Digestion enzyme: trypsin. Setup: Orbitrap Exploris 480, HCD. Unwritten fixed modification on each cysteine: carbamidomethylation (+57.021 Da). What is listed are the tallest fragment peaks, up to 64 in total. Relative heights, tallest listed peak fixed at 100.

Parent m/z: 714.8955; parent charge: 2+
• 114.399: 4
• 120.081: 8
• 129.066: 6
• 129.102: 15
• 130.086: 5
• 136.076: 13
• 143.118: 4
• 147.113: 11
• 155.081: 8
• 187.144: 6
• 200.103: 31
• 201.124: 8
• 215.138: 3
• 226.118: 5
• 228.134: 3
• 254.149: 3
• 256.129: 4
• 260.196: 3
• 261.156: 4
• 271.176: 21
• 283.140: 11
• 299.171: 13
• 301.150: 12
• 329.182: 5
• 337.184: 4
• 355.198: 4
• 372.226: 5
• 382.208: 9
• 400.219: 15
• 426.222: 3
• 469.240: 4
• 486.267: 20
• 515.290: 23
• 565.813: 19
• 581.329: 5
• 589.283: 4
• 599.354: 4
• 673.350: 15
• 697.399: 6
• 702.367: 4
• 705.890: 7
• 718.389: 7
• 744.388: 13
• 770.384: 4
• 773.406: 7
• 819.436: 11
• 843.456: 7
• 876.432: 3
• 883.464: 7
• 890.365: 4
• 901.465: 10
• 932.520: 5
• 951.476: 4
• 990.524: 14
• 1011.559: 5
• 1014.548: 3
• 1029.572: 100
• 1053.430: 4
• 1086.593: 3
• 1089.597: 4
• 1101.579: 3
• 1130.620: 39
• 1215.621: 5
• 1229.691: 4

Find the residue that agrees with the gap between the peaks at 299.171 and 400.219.
The distance between the peaks is 101.048, which fits the residue mass of threonine (T), 101.048.

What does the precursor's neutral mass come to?
(m/z − 1.00728) × 2 = 1427.776 Da.

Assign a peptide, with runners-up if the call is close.
AGAVTPLTHSSFLK
How sure: 0.99

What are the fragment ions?
mz,ion
1029.57,y9
1130.62,y10
200.10,b3
515.29,y9²⁺
271.18,a4
565.81,y10²⁺
400.22,b5
129.10,y1-H2O
299.17,b4
819.44,y7
147.11,y1
382.21,b5-H2O
120.08,Imm-F
201.12,internal-VT
718.39,y6
705.89,precursor-H2O²⁺
129.07,b2
932.52,y8
581.33,y5
1011.56,y9-H2O
372.23,a5
130.09,y1-NH3
1229.69,y11
228.13,internal-GAV
260.20,y2
Probable second peptide in the scan: TLNSLQALYGHGR (2+), giving b2 215.14, b3 329.18, y4 426.22, y5 589.28, y6 702.37, y7 773.41, y8 901.47, y9 1014.55, y10 1101.58, y11 1215.62